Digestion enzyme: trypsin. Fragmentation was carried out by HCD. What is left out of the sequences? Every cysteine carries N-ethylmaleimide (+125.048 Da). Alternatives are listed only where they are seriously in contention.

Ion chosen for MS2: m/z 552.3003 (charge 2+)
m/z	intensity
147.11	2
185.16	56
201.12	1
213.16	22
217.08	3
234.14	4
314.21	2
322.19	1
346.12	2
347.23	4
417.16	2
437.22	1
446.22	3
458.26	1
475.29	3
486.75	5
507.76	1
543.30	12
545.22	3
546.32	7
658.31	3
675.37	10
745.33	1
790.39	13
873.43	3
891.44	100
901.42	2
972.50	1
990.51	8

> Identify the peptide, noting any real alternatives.
LVTDEAQLSK, probability 0.99

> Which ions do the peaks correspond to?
{"y1 +K": 147.11, "y2 +S": 234.14, "y3 +L": 347.23, "y4 +Q": 475.29, "y5 +A": 546.32, "y6 +E": 675.37, "y7 +D": 790.39, "y8 +T": 891.44, "y8^2": 446.22, "y9 +V": 990.51, "b2 +LV": 213.16, "b3 +T": 314.21, "y4-NH3": 458.26, "y8-H2O": 873.43, "y8-H2O^2": 437.22, "y9-H2O": 972.50, "y9-H2O^2": 486.75, "a2": 185.16, "precursor-H2O^2": 543.30, "int VT": 201.12, "int TD": 217.08, "int TDE": 346.12, "int TDEA": 417.16}

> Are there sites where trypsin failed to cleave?
No, none.

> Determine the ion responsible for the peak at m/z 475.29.
The peak at m/z 475.29 belongs to y4, i.e. the last 4 residues (QLSK), charge 1+.

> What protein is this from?
acetylglutamate kinase (RHTO0S_01e06678g, A0A061AKB4, Rhodotorula toruloides), residues 782 to 791 (not unique: other genes encoding it, 2).